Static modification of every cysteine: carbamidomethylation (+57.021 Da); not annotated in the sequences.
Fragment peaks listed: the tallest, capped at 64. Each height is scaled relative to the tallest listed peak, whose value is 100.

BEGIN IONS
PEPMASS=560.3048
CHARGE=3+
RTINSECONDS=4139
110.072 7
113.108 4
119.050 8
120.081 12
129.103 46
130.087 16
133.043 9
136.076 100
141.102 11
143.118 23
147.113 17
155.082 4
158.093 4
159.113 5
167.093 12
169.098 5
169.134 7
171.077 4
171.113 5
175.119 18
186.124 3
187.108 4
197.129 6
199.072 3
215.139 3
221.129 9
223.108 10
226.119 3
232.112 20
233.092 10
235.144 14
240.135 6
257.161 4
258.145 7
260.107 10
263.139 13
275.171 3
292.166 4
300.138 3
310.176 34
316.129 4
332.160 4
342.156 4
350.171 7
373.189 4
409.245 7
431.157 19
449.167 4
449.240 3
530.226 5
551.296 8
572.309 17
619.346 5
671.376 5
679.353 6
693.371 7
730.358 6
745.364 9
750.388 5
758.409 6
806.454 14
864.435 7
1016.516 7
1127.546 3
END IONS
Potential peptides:
1. TFKELPVNAQNYVR (0.90)
Modified residues: none
Elemental formula: C76H119N21O22
Cleavages seen: 6 of 13
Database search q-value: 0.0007
Taxon: Mus musculus
Order not shown by the fragments: T1-L5, P6-V7, N11-V13
Assignments: 120.081 is immonium F, 136.076 is immonium Y, 158.093 is y1-NH3, 175.119 is y1, 221.129 is a2, 257.161 is y2-NH3, 310.176 is b5²⁺, 551.296 is y4, 619.346 is b5, 679.353 is y5, 750.388 is y6, 864.435 is y7

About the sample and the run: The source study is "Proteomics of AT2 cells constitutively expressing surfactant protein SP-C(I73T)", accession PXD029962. The sample was taken from Mus musculus. Sample details: strain: C57BL/6J; material: isolated lung alveolar type 2 cells; genotype: wild type (WT/CreERT). The enzyme used for digestion was trypsin. The instrument was Q Exactive HF, and the fragmentation method was HCD.